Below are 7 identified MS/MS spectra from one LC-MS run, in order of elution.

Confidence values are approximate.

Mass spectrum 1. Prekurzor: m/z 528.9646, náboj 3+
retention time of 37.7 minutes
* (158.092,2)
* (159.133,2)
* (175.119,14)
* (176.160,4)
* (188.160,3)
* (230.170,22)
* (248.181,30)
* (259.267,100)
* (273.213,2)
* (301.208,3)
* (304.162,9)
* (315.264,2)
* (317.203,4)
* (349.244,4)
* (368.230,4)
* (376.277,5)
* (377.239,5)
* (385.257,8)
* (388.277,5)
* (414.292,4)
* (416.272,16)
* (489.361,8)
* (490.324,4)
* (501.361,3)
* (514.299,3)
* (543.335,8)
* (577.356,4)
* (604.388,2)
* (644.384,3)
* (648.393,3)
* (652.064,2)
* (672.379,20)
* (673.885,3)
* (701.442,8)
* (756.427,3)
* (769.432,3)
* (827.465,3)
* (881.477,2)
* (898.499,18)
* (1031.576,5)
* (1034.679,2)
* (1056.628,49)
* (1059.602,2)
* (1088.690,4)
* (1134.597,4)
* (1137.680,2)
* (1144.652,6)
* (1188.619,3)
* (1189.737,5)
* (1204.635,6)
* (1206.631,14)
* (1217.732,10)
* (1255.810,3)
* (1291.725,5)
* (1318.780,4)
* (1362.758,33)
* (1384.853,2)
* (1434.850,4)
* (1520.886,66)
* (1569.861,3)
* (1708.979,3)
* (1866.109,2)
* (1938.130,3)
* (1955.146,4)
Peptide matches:
1) [+229.1629]-FISAM[+15.9949]K[+229.1629]EER | 0.90
Share of listed intensity explained: 16%
Precursor neutral mass: 1583.872 Da
Matched peaks:
175.119: y1
304.162: y2
377.239: b1
490.324: b2
577.356: b3
648.393: b4
158.092: y1-NH3
1031.576: y7-CH4SO
1144.652: y8-CH4SO
1088.690: b6-CH4SO
1217.732: b7-CH4SO
349.244: a1
230.170: intact tag

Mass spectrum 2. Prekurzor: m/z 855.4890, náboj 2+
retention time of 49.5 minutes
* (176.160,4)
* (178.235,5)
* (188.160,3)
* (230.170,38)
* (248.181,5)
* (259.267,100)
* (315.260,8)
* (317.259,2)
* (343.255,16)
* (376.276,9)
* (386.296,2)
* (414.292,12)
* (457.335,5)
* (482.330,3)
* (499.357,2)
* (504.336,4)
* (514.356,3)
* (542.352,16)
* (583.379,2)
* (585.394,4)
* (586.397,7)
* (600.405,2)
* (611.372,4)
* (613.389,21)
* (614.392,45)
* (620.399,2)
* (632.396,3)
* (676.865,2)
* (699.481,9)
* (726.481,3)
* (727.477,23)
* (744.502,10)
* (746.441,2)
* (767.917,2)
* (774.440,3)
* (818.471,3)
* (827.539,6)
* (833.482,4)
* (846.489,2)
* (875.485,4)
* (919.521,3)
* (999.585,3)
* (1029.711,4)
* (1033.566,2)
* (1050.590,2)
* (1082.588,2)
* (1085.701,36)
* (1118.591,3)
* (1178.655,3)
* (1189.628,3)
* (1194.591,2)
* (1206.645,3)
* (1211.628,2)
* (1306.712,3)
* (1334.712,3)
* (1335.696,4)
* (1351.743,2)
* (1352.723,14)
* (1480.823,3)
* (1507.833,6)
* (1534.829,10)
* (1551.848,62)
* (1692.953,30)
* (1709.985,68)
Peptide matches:
1) [+229.1629]-LREYTWGAQK[+229.1629] | 0.90
Share of listed intensity explained: 29%
Precursor neutral mass: 1708.963 Da
Matched peaks:
376.276: y1
504.336: y2
632.396: y4
818.471: y5
919.521: y6
1082.588: y7
1211.628: y8
343.255: b1
499.357: b2
1206.645: b8
1334.712: b9
1194.591: y8-NH3
482.330: b2-NH3
611.372: b3-NH3
774.440: b4-NH3
875.485: b5-NH3
1118.591: b7-NH3
1189.628: b8-NH3
315.260: a1
600.405: a3
1178.655: a8
1306.712: a9
846.489: precursor-H2O^2
1709.985: precursor
230.170: intact tag

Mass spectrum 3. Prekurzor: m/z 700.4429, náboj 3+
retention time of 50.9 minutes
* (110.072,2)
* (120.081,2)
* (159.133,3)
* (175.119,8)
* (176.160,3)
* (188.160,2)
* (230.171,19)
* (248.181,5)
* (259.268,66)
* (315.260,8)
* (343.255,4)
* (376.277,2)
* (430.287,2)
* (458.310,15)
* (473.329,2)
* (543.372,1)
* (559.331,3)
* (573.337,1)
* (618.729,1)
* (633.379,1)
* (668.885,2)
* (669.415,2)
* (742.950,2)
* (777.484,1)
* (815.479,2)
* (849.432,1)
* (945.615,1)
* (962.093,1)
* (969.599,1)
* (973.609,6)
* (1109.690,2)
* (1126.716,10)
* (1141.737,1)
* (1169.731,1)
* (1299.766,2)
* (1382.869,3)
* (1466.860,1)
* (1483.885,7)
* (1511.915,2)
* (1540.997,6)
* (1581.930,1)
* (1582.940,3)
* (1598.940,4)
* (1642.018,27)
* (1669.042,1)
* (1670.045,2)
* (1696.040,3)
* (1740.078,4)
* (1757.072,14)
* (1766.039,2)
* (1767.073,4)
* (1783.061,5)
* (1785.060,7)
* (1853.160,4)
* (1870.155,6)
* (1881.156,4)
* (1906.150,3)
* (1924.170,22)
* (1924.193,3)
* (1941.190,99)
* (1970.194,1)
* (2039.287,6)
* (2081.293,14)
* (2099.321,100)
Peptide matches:
1) [+229.1629]-ISEGK[+229.1629]PVK[+229.1629]DVLAR | 0.99
Share of listed intensity explained: 42%
Precursor neutral mass: 2098.307 Da
Matched peaks:
175.119: y1
458.310: y4
573.337: y5
1126.716: y8
1540.997: y10
1670.045: y11
1757.072: y12
343.255: b1
430.287: b2
559.331: b3
973.609: b5
1169.731: b7
1642.018: b9
1109.690: y8-NH3
315.260: a1
945.615: a5
1141.737: a7
2099.321: precursor
230.171: intact tag

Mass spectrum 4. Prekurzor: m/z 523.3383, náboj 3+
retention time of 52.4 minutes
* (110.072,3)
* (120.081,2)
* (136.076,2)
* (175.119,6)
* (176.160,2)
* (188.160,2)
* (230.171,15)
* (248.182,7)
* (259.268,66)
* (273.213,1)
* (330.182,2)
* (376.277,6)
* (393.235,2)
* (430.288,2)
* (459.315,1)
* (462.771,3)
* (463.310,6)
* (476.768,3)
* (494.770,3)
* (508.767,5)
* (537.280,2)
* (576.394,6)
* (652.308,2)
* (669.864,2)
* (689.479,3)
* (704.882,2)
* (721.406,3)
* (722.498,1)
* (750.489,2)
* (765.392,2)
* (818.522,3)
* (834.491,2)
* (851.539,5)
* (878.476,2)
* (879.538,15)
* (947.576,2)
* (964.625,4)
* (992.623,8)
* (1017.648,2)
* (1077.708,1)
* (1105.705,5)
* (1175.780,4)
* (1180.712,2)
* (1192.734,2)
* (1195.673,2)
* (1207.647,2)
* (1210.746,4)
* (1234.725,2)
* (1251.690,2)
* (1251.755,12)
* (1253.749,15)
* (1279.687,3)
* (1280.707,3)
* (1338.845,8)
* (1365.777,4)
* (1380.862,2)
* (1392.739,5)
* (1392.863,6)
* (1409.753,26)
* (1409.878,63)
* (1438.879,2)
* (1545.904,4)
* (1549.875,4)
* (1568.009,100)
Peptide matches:
1) [+229.1629]-YK[+229.1629]TILDK[+229.1629] | 0.90
Share of listed intensity explained: 30%
Precursor neutral mass: 1566.993 Da
Matched peaks:
376.277: y1
818.522: y5
1175.780: y6
393.235: b1
750.489: b2
851.539: b3
964.625: b4
1077.708: b5
1192.734: b6
722.498: a2
1568.009: precursor
136.076: Imm-Y
230.171: intact tag

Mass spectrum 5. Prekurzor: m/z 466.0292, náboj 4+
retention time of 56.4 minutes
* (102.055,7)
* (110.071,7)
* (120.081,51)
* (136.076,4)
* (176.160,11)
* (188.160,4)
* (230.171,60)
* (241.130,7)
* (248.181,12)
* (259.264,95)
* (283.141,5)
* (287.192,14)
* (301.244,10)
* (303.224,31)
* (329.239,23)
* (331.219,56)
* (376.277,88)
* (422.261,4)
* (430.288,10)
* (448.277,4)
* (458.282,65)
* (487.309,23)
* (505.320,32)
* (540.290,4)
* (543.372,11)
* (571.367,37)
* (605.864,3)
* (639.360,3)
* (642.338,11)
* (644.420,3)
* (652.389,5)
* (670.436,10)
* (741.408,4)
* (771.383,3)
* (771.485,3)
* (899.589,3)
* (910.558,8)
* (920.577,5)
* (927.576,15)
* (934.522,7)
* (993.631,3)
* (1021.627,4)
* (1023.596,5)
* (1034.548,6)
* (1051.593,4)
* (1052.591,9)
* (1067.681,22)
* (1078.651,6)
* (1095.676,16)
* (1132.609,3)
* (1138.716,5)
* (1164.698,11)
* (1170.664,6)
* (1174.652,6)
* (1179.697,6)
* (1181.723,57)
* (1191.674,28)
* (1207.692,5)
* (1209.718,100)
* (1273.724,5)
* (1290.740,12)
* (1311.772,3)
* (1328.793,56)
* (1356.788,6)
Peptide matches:
1) [+229.1629]-VEIVTRPANFEK[+229.1629] | 0.99
Share of listed intensity explained: 67%
Precursor neutral mass: 1860.088 Da
Matched peaks:
376.277: y1
505.320: y2
652.389: y3
934.522: y6
1191.674: y8
1290.740: y9
329.239: b1
458.282: b2
571.367: b3
670.436: b4
771.485: b5
1095.676: b8
1209.718: b9
1356.788: b10
487.309: y2-H2O
1174.652: y8-NH3
1273.724: y9-NH3
910.558: b6-NH3
1078.651: b8-NH3
301.244: a1
430.288: a2
543.372: a3
1067.681: a8
1181.723: a9
1328.793: a10
283.141: PAN internal
102.055: Imm-E
120.081: Imm-F
230.171: intact tag

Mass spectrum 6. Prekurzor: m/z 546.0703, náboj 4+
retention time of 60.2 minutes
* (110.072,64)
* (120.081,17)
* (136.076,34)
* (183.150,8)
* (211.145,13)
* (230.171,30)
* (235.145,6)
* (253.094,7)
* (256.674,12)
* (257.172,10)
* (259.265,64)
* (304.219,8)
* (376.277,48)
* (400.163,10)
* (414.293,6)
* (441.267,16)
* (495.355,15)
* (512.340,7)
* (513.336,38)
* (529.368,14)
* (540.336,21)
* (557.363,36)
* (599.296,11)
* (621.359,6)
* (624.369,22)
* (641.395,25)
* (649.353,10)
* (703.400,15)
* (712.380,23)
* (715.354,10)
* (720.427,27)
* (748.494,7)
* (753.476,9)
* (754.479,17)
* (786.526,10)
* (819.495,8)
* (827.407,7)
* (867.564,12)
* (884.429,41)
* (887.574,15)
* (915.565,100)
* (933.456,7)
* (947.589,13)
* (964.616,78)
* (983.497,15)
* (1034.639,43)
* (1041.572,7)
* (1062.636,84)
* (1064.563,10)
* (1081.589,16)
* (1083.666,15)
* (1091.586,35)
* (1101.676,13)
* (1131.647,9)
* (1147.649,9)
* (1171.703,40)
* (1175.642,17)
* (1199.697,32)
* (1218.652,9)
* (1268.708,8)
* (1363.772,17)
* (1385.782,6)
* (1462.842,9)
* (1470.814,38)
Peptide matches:
1) [+42.0106]-GK[+229.1629]VYVFDHPLIQHK[+229.1629] | 0.99
Share of listed intensity explained: 33%
Precursor neutral mass: 2180.252 Da
Matched peaks:
376.277: y1
513.336: y2
257.172: y2^2
641.395: y3
754.479: y4
867.564: y5
964.616: y6
1101.676: y7
1363.772: y9
1462.842: y10
624.369: y3-NH3
947.589: y6-NH3
400.163: FDH internal
110.072: Imm-H
120.081: Imm-F
136.076: Imm-Y
230.171: intact tag

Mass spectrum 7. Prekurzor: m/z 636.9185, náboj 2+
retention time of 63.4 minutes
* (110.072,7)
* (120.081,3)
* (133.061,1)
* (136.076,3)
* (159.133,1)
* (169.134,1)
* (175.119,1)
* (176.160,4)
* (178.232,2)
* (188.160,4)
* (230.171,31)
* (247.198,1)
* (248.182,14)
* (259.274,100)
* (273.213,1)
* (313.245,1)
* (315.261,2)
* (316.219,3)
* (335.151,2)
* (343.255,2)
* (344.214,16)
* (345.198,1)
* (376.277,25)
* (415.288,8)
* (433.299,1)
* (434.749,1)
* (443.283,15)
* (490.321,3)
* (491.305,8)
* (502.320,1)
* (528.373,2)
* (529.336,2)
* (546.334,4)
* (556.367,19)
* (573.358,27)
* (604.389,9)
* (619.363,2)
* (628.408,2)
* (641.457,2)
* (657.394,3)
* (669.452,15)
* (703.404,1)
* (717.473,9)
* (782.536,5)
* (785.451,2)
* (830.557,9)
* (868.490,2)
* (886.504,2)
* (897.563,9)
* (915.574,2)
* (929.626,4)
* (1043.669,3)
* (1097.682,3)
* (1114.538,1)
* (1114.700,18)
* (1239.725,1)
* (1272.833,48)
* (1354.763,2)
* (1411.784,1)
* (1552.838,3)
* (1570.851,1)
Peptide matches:
1) [+229.1629]-NVLLIDK[+229.1629] | 0.99
Share of listed intensity explained: 50%
Precursor neutral mass: 1271.822 Da
Matched peaks:
376.277: y1
491.305: y2
604.389: y3
717.473: y4
830.557: y5
929.626: y6
344.214: b1
443.283: b2
556.367: b3
669.452: b4
782.536: b5
897.563: b6
316.219: a1
415.288: a2
528.373: a3
641.457: a4
628.408: precursor-NH3^2
1272.833: precursor
230.171: intact tag

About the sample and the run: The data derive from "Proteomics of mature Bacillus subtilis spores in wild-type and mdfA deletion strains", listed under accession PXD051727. The biological material was derived from Bacillus subtilis PY79. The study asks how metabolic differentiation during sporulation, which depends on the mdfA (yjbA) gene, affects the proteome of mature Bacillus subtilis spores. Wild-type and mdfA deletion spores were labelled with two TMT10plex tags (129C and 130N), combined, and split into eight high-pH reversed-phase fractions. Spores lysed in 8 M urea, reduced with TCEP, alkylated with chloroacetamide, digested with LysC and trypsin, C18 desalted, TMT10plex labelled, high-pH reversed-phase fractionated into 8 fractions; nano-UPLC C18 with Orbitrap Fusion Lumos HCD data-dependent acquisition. Sample details: strain: PY79; material: mature spores; extract: high pH reversed-phase peptide fraction; fraction: 6. The protein sample was treated with trypsin for digestion.